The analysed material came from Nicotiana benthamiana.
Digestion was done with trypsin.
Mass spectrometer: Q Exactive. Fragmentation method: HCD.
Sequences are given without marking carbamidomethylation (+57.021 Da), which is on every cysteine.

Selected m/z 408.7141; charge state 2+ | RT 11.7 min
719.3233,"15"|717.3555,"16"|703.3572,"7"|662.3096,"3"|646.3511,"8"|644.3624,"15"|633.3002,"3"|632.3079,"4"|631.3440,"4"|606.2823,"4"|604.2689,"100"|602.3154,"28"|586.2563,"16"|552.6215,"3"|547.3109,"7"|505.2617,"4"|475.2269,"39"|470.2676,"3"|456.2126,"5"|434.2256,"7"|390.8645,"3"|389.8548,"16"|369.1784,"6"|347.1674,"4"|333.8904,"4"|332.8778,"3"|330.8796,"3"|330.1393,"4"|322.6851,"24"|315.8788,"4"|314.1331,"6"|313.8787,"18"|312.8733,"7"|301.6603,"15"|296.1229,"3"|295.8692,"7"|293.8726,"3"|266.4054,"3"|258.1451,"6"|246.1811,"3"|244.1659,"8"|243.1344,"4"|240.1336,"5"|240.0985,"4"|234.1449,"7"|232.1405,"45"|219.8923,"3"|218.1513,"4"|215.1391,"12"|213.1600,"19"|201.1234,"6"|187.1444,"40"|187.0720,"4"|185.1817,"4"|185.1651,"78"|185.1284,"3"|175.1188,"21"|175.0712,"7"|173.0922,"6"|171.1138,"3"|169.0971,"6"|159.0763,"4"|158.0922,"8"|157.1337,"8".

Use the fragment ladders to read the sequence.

The 2+ precursor ion, m/z 408.7141, has neutral mass 815.414 Da.

In the y series, reading runs from the C-terminus and begins at water plus a proton (19.018):
y1 175.1188: +156.1010 = R
y2 232.1405: +57.0217 = G
y3 347.1674: +115.0269 = D
y? 475.2269: +128.0595 = a gap that may be Q, or A + G (this step gives no order)
y? 604.2689: +129.0420 = E
y? 717.3555: +113.0866 = L/I
Remainder from the last y ion to MH+: 99.07 = V

Together the steps give VLE<gap 128.0595>DGR, with each open stretch written as its mass. L is written for L/I.

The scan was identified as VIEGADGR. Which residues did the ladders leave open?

The gap of 128.0595 is GA, calculated 128.059.
Total: 815.414 Da calculated, 815.414 Da from the precursor.

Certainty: firm
Interpreted peaks: 158.0922 -> y1-17; 159.0763 -> int. EG-28; 175.1188 -> y1; 185.1651 -> a2; 187.0720 -> int. EG; 213.1600 -> b2; 215.1391 -> int. IE-28; 232.1405 -> y2; 243.1344 -> int. IE; 330.1393 -> y3-17; 347.1674 -> y3; 475.2269 -> y5; 586.2563 -> y6-18; 604.2689 -> y6; 717.3555 -> y7